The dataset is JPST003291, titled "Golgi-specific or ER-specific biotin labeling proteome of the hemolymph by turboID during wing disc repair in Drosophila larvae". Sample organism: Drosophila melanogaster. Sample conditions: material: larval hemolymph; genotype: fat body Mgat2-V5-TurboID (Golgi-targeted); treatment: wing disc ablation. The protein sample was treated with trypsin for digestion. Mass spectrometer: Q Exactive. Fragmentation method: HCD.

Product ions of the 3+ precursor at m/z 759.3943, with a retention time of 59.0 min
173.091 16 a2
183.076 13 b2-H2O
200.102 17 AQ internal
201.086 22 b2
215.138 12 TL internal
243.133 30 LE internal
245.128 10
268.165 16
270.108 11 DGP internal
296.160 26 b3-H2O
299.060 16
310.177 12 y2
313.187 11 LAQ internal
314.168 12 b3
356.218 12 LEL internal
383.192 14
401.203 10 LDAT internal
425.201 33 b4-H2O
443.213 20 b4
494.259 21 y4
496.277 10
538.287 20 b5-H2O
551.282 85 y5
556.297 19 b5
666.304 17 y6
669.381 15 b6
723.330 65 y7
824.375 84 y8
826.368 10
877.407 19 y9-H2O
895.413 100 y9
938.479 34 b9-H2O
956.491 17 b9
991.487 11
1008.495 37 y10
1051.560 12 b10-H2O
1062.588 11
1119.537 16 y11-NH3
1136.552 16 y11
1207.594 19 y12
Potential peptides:
#1 EALELLDATLAQLATGDGPSYK	very high, 99%
Error: +1.2 ppm
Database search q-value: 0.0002
Source protein: Cystatin-like protein (Cys, P23779)
Residues: 41-62
Residues whose order the peaks leave open: E1-A2, D7-T9, P19-S20, Y21-K22